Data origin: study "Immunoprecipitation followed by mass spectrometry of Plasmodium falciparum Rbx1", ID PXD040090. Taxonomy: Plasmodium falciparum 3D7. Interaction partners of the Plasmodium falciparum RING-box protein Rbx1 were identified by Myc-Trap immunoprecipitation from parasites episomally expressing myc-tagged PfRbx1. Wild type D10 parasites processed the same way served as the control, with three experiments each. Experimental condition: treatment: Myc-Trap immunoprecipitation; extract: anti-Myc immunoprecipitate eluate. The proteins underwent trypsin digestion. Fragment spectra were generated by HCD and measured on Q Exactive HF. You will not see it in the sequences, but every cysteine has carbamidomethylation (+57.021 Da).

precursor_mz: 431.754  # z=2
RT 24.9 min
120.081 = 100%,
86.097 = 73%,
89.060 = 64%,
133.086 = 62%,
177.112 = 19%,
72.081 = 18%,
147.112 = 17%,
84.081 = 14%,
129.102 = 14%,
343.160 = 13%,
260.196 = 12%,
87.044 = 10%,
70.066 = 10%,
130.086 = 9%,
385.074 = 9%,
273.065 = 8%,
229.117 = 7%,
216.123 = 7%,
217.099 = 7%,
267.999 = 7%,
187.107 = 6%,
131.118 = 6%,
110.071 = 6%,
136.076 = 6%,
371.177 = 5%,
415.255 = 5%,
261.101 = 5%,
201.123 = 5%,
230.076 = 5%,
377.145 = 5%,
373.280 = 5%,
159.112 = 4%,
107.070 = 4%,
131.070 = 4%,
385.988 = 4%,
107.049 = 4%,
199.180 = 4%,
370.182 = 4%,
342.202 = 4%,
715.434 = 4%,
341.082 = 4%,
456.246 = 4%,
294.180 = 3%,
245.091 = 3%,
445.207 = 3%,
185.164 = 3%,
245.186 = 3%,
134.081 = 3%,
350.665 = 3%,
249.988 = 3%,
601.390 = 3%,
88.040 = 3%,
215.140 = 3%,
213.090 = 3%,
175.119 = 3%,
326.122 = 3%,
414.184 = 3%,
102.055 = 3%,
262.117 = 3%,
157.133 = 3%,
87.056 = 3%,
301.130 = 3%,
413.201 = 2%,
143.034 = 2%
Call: FNDIILK
Match probability: 50%
Other possibilities: FNDLIIK (50%)
The I/L forms fit the peaks equally well.
Neutral mass: 861.493 Da
Labelled peaks for the first candidate: {"imm K-NH3": 84.08, "imm L/I": 86.10, "imm N": 87.06, "imm D": 88.04, "imm F": 120.08, "y1-H2O": 129.10, "y1-NH3": 130.09, "y1": 147.11, "b2-NH3": 245.09, "y2": 260.20, "b2": 262.12, "internal-DII": 342.20, "internal-NDI": 343.16, "y3": 373.28, "b3": 377.15, "internal-NDII": 456.25, "y5": 601.39, "y6": 715.43}